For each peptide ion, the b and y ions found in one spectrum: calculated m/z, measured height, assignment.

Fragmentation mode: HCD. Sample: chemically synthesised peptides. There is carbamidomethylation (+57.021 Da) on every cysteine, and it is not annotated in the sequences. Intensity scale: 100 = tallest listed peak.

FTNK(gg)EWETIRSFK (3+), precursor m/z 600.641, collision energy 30
147.113	29	y1
249.123	31	b2
294.181	6	y2
376.227	17	y6^2
381.213	7	y3
533.788	22	y8^2
537.314	15	y4
598.309	26	y9^2
650.398	11	y5
719.378	48	y10^2
734.347	7	b5
751.446	52	y6
776.399	100	y11^2
826.923	87	y12^2
880.489	37	y7
1066.568	26	y8
1195.611	17	y9

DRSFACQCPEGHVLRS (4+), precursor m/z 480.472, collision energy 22
106.050	16	y1
262.151	1	y2
289.140	8	b5^2
298.831	2	y8^3
334.696	2	y6^2
352.175	5	y9^3
369.155	11	b6^2
375.235	2	y3
394.861	5	y10^3
399.217	2	y7^2
433.185	11	b7^2
447.743	100	y8^2
448.205	4	y11^3
471.884	2	y12^3
506.236	24	b4
513.200	10	b8^2
527.759	57	y9^2
577.273	43	b5
591.788	27	y10^2
668.384	14	y6
671.803	16	y11^2
737.304	10	b6
865.362	7	b7
894.479	4	y8

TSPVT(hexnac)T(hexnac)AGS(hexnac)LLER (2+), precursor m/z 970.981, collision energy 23
175.119	12	y1
189.087	35	b2
304.162	20	y2
385.208	61	b4
417.246	22	y3
820.441	9	y5
876.941	54	y11^2
877.463	100	y6
948.500	54	y7
1252.627	25	y8
1556.754	10	y9

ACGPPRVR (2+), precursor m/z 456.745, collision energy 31
175.119	100	y1
232.075	50	b2
274.187	9	y2
289.096	9	b3
312.701	43	y5^2
341.211	88	y6^2
421.227	75	y7^2
527.341	8	y4
624.394	25	y5
639.303	12	b6
681.415	50	y6
738.372	26	b7

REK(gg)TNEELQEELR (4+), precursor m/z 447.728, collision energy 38
175.119	80	y1
264.648	2	b3^2
286.151	19	b2
288.203	100	y2
315.172	6	b4^2
372.193	7	b5^2
394.219	3	y6^2
417.246	62	y3
436.715	18	b6^2
501.236	8	b7^2
528.289	37	b3
546.288	92	y4
557.778	2	b8^2
580.283	2	y9^2
629.337	17	b4
674.347	23	y5
743.379	17	b5
787.431	6	y6
816.397	2	y12^2
872.422	18	b6
1001.465	25	b7
1114.549	2	b8

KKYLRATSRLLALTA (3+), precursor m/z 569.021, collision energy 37
129.102	49	b2^2
191.103	53	y2
257.197	4	b2
304.187	1	y3
420.261	1	b3
533.345	5	b4
552.835	7	b9^2
586.859	5	y11^2
609.378	3	b10^2
643.401	13	y12^2
665.919	16	b11^2
701.438	87	b12^2
724.933	91	y13^2
757.493	1	y7
757.980	58	b13^2
788.980	100	y14^2
808.504	8	b14^2
844.525	1	y8
945.573	2	y9
1016.610	4	y10

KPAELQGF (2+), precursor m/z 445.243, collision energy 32
166.086	100	y1
223.108	47	y2
226.155	7	b2
297.192	5	b3
362.703	2	b7^2
426.235	19	b4
539.319	35	b5
667.377	19	b6
724.399	15	b7
761.383	2	y7

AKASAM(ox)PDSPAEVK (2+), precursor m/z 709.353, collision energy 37
147.113	33	y1
200.139	38	b2
246.181	39	y2
271.176	17	b3
358.208	12	b4
375.224	7	y3
421.716	2	y8^2
429.246	9	b5
438.200	1	b9^2
446.261	5	y4
495.234	4	y9^2
543.314	49	y5
576.281	13	b6
630.346	57	y6
673.835	5	y13^2
745.373	6	y7
788.361	5	b8
842.425	100	y8
875.393	11	b9
972.445	1	b10
989.461	10	y9
1043.483	7	b11
1060.498	6	y10
1147.530	12	y11
1172.525	11	b12
1218.567	12	y12

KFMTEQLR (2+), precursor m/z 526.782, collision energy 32
175.119	15	y1
276.171	10	b2
288.203	3	y2
389.200	6	y6^2
407.211	3	b3
416.262	6	y3
545.304	9	y4
646.352	33	y5
777.392	92	y6
924.461	100	y7

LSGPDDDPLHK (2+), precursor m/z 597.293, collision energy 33
147.113	19	y1
201.123	20	b2
258.145	2	b3
284.172	33	y2
397.256	4	y3
420.198	3	y7^2
468.725	100	y8^2
470.225	2	b5
494.309	98	y4
497.235	96	y9^2
540.751	41	y10^2
585.251	1	b6
609.336	20	y5
700.278	4	b7
724.362	26	y6
797.331	2	b8
839.389	38	y7
910.415	2	b9
936.442	23	y8
993.464	45	y9
1047.474	3	b10
1080.496	32	y10

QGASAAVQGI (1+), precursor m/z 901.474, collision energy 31
132.102	9	y1
186.087	26	b2
257.124	54	b3
317.182	69	y3
344.156	29	b4
415.194	40	b5
416.250	23	y4
486.231	100	b6
487.287	11	y5
585.299	74	b7
713.358	31	b8
770.379	17	b9